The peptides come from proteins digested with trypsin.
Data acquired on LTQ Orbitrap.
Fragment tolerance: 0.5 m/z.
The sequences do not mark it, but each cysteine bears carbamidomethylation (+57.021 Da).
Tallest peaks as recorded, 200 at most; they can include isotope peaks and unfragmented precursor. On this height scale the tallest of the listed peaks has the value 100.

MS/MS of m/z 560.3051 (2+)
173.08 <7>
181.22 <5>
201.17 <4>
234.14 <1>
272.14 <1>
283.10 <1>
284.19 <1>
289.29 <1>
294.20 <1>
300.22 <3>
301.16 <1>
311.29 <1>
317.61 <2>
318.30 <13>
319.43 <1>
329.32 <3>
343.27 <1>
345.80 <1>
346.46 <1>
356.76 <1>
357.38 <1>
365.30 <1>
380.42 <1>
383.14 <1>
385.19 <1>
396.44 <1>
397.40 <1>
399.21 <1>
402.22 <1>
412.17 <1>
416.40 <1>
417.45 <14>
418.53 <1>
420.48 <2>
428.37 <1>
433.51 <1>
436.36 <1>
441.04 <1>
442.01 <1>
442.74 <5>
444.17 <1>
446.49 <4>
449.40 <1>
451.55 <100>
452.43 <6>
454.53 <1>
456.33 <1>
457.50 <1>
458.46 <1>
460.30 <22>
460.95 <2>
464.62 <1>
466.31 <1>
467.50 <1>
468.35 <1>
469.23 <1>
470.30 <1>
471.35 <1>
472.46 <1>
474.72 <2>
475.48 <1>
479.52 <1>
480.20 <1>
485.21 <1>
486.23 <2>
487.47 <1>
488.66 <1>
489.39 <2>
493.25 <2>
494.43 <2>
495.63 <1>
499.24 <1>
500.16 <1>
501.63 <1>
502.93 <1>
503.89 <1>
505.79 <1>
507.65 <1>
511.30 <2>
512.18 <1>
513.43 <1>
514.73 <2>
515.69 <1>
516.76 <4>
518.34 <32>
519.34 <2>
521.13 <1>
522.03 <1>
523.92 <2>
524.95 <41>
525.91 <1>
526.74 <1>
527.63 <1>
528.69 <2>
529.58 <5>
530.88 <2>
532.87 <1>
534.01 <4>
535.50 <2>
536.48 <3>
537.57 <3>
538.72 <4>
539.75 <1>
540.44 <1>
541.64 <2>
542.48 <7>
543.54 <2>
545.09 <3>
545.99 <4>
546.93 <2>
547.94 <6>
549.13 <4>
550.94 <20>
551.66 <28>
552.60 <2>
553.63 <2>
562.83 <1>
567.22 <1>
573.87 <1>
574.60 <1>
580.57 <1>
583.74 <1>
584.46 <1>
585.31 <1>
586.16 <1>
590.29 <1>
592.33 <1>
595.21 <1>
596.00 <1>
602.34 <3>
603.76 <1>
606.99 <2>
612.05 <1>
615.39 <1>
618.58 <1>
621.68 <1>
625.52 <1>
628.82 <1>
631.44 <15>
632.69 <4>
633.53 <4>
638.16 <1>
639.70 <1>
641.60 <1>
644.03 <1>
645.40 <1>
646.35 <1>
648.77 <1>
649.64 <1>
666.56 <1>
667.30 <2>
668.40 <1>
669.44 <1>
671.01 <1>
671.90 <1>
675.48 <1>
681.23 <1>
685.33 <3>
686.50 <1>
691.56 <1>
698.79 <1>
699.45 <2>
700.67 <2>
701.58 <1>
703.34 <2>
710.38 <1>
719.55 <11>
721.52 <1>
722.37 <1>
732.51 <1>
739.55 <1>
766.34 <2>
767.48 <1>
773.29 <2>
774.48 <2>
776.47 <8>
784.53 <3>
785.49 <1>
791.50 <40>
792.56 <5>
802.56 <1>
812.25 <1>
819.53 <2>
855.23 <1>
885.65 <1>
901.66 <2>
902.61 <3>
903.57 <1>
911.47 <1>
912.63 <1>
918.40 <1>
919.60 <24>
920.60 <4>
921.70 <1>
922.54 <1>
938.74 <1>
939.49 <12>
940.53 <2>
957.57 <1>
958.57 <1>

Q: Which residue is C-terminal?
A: Residue: arginine (R).

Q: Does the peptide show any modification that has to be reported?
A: Yes, this peptide carries a heavy SILAC label on R9.

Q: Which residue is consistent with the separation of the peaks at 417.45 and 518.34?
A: Gap of 100.89 observed, consistent with residue mass 101.05 for threonine (T).

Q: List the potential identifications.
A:
1) SIQCLTVHR(+6.02) - very high

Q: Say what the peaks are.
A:
181.22	y_1
318.30	y_2
417.45	y_3
518.34	y_4
631.44	y_5
791.50	y_6
919.60	y_7
460.30	y_7^2+
201.17	b_2
329.32	b_3
489.39	b_4
602.34	b_5
939.49	b_8
300.22	y_2-H2O
902.61	y_7-NH3
451.55	y_7-H2O^2+
685.33	b_6-H2O
784.53	b_7-H2O
551.66	precursor-H2O^2+
418.53	y_3 13C
519.34	y_4 13C
686.50	b_6-H2O 13C
785.49	b_7-H2O 13C
792.56	y_6 13C
903.57	y_7-NH3 13C
920.60	y_7 13C
940.53	b_8 13C

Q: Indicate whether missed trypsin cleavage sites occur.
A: The peptide contains none.

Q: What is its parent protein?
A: WD repeat-containing protein 1 (Wdr1, O88342), residues 322 to 330.

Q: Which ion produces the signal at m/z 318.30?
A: The ion at m/z 318.30 is y_2, corresponding to the last 2 residues (HR), charge 1+.

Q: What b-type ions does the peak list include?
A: b2, b3, b4, b5 and b8.